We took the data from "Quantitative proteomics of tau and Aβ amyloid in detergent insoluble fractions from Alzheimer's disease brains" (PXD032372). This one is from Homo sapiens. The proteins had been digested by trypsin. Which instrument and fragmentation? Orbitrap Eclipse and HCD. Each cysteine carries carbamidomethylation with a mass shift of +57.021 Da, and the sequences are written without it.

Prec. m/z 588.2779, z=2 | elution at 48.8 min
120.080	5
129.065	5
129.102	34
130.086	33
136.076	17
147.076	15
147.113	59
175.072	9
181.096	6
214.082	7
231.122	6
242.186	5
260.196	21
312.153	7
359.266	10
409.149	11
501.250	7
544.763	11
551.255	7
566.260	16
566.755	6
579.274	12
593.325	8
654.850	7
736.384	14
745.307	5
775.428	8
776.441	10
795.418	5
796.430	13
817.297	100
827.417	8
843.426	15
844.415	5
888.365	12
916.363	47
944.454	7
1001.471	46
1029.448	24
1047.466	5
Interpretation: SSGTSYPDVLK, carrying a sodium ion in place of a proton (+21.982 Da) at an undetermined site (fairly confident)
Protein: Serine protease 1 (PRSS1, P00760)
Neutral mass: 1174.541 Da
Fragment ions: y1-H2O at 129.10 | y1-NH3 at 130.09 | Y immonium at 136.08 | a2 at 147.08 | y1 at 147.11 | b2 at 175.07 | b3-H2O at 214.08 | y2-H2O at 242.19 | y2 at 260.20 | y3 at 359.27 | y9²⁺ at 501.25 | y10²⁺ at 544.76 | precursor-H2O²⁺ at 579.27 | y5 at 593.33 | b8 at 817.30 | y7 at 843.43 | a9 at 888.37 | b9 at 916.36 | b10 at 1029.45